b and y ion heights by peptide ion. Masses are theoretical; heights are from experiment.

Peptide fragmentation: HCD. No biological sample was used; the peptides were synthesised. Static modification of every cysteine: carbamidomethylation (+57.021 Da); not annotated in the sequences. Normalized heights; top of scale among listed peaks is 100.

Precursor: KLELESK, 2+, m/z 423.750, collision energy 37
147.113 [82] [y1]
234.145 [100] [y2]
242.186 [12] [b2]
363.187 [6] [y3]
371.229 [9] [b3]
476.271 [12] [y4]
484.313 [9] [b4]
605.314 [6] [y5]
613.356 [6] [b5]
700.388 [6] [b6]
718.398 [12] [y6]

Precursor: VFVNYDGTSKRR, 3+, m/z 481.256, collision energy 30
175.119 [5] [y1]
247.144 [17] [b2]
352.712 [25] [y6++]
410.225 [3] [y7++]
491.757 [9] [y8++]
548.778 [42] [y9++]
598.313 [100] [y10++]
671.847 [42] [y11++]
704.416 [2] [y6]

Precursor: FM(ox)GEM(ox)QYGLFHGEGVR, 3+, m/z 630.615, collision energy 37
175.119 [31] [y1]
295.111 [16] [b2]
327.670 [44] [y6++]
331.209 [26] [y3]
352.133 [6] [b3]
401.204 [11] [y7++]
457.746 [3] [y8++]
460.251 [11] [y4]
486.257 [19] [y9++]
517.273 [100] [y5]
567.788 [17] [y10++]
631.817 [2] [y11++]
654.332 [77] [y6]
705.335 [3] [y12++]
798.367 [2] [y14++]
801.400 [61] [y7]
914.484 [15] [y8]
971.506 [75] [y9]
1134.569 [43] [y10]
1262.628 [11] [y11]

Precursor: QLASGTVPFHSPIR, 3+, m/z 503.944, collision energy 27
175.119 [9] [y1]
242.150 [20] [b2]
305.177 [18] [y5++]
313.187 [6] [b3]
378.711 [5] [y6++]
385.256 [9] [y3]
427.238 [100] [y7++]
472.288 [25] [y4]
476.772 [15] [y8++]
527.296 [6] [y9++]
555.806 [52] [y10++]
599.322 [62] [y11++]
609.347 [25] [y5]
634.841 [58] [y12++]
691.383 [5] [y13++]
756.415 [15] [y6]
853.468 [88] [y7]
952.536 [5] [y8]
1110.605 [5] [y10]

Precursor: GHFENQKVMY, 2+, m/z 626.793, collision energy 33
182.081 [13] [y1]
195.088 [100] [b2]
313.122 [22] [y2]
342.156 [25] [b3]
421.201 [3] [b7++]
470.735 [25] [b8++]
471.199 [10] [b4]
536.256 [11] [b9++]
540.285 [4] [y4]
585.242 [15] [b5]
713.300 [36] [b6]
841.395 [19] [b7]
940.464 [9] [b8]
1058.498 [6] [y8]

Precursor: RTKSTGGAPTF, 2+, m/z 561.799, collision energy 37
166.086 [17] [y1]
258.156 [2] [b2]
267.134 [33] [y2]
364.187 [48] [y3]
380.209 [6] [b8++]
386.251 [4] [b3]
428.735 [14] [b9++]
435.224 [2] [y4]
473.283 [2] [b4]
479.259 [3] [b10++]
574.331 [3] [b5]
631.352 [4] [b6]
688.374 [22] [b7]
759.411 [100] [b8]
957.511 [4] [b10]

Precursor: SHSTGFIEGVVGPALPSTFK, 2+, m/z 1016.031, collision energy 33
147.113 [4] [y1]
225.098 [64] [b2]
294.181 [12] [y2]
312.130 [19] [b3]
395.229 [7] [y3]
413.178 [4] [b4]
470.199 [8] [b5]
482.261 [6] [y4]
579.314 [100] [y5]
617.268 [27] [b6]
670.336 [1] [b14++]
692.398 [13] [y6]
730.352 [17] [b7]
859.394 [13] [b8]
860.488 [16] [y8]
916.416 [14] [b9]
917.509 [42] [y9]
972.515 [3] [y19++]
1015.484 [34] [b10]
1114.553 [18] [b11]
1171.574 [7] [b12]
1172.667 [15] [y12]
1301.710 [16] [y13]
1339.664 [6] [b14]
1414.794 [8] [y14]
1452.748 [8] [b15]
1561.862 [1] [y15]
1618.884 [2] [y16]
1719.932 [3] [y17]

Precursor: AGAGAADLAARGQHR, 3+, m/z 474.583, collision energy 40
129.066 [63] [b2]
175.119 [51] [y1]
200.103 [17] [b3]
257.124 [10] [b4]
312.178 [5] [y2]
327.183 [1] [y5++]
328.162 [3] [b5]
362.702 [3] [y6++]
398.220 [10] [y7++]
440.236 [2] [y3]
454.762 [83] [y8++]
497.258 [14] [y4]
512.276 [25] [y9++]
547.794 [50] [y10++]
583.313 [29] [y11++]
611.824 [100] [y12++]
647.342 [24] [y13++]
675.853 [34] [y14++]

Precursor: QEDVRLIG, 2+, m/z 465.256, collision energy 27
189.123 [13] [y2]
258.108 [10] [b2]
302.207 [1] [y3]
314.656 [2] [b5++]
371.198 [11] [b6++]
427.740 [4] [b7++]
458.309 [44] [y4]
557.377 [46] [y5]
628.305 [4] [b5]
672.404 [100] [y6]
741.389 [7] [b6]
801.446 [22] [y7]

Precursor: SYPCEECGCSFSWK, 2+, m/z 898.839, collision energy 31
147.113 [19] [y1]
251.103 [7] [b2]
333.192 [20] [y2]
420.224 [24] [y3]
567.293 [9] [y4]
654.325 [16] [y5]
725.265 [8] [y11++]
773.792 [100] [y12++]
814.355 [8] [y6]
855.323 [2] [y13++]
871.377 [25] [y7]
1031.407 [30] [y8]
1160.450 [28] [y9]
1289.493 [37] [y10]
1449.523 [24] [y11]
1546.576 [18] [y12]

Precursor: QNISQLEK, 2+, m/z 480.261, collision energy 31
147.113 [32] [y1]
243.109 [13] [b2]
259.153 [2] [y4++]
276.155 [22] [y2]
356.193 [3] [b3]
359.211 [2] [y6++]
389.239 [27] [y3]
443.225 [2] [b4]
517.298 [16] [y4]
604.330 [100] [y5]
717.414 [36] [y6]
813.410 [3] [b7]
831.457 [13] [y7]

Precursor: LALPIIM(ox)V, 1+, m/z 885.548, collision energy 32
185.128 [10] [b2]
265.122 [27] [y2]
298.213 [10] [b3]
378.206 [47] [y3]
395.265 [32] [b4]
508.349 [37] [b5]
588.343 [100] [y5]
621.433 [7] [b6]
701.427 [13] [y6]
768.469 [5] [b7]

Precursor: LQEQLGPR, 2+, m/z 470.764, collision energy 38
175.119 [15] [y1]
242.150 [28] [b2]
272.172 [12] [y2]
329.193 [49] [y3]
371.193 [6] [b3]
442.277 [33] [y4]
499.251 [2] [b4]
570.336 [33] [y5]
699.378 [100] [y6]
827.437 [17] [y7]